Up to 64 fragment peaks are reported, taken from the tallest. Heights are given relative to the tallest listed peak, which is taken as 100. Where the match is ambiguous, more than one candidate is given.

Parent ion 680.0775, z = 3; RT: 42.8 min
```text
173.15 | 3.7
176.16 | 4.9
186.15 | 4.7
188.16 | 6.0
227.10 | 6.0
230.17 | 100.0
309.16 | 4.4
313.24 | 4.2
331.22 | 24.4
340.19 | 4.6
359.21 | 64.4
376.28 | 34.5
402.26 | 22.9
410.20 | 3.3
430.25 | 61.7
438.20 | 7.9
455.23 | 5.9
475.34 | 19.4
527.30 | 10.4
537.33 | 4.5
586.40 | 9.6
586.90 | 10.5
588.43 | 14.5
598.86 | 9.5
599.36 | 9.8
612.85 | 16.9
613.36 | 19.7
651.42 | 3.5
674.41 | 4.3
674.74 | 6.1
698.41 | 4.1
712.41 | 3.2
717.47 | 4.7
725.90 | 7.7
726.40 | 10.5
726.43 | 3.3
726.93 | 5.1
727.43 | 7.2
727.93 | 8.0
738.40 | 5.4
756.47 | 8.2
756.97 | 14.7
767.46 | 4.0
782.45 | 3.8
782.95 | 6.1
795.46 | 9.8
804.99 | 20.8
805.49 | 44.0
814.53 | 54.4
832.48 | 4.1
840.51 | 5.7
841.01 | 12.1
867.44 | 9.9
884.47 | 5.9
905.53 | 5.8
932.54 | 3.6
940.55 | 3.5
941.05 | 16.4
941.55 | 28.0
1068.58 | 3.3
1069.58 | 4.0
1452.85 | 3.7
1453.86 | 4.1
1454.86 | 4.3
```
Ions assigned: y1 376.28 | y2 475.34 | y3 588.43 | y4 717.47 | y5 814.53 | y6 2+ 586.40 | y9 2+ 756.47 | y10 2+ 804.99 | y11 2+ 840.51 | b1 359.21 | b2 430.25 | b3 527.30 | b5 738.40 | b6 867.44 | b7 2+ 612.85 | b9 2+ 725.90 | b10 2+ 782.45 | a1 331.22 | a2 402.26 | parent-NH3 3+ 674.41 | PE internal 227.10 | PPN internal 309.16 | PEI internal 340.19 | PPNE internal 438.20 | PNEK[+229.1629] internal 698.41 | PPNEK[+229.1629] internal 795.46 | whole tag 230.17 | y6 2+ iso1 586.90 | b7 2+ iso1 613.36 | parent-NH3 3+ iso1 674.74 | b9 2+ iso1 726.40 | y9 2+ iso1 756.97 | b10 2+ iso1 782.95
First choice: [+229.1629]-EAPPNEK[+229.1629]PEIVK[+229.1629], probability 0.99
Modifications: a TMT 6/10/11-plex tag on the N-terminus, a TMT 6/10/11-plex tag on K7 and a TMT 6/10/11-plex tag on K12
Elemental formula: C84[13C]12H159N18[15N]3O26
Intensity explained: 72%
Bonds covered: 10 of 11
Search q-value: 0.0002
Precursor neutral mass: 2037.211 Da

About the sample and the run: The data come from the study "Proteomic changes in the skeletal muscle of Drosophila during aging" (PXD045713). The sample material stems from Drosophila melanogaster. Sample conditions: run type: fraction series; strain: w1118; material: thorax (skeletal muscle), male; mixed conditions: age 1 week and 8 weeks; fraction: 11. Peptides were produced with trypsin as the protease. The measurements used Orbitrap Fusion as the mass spectrometer and HCD for fragmentation.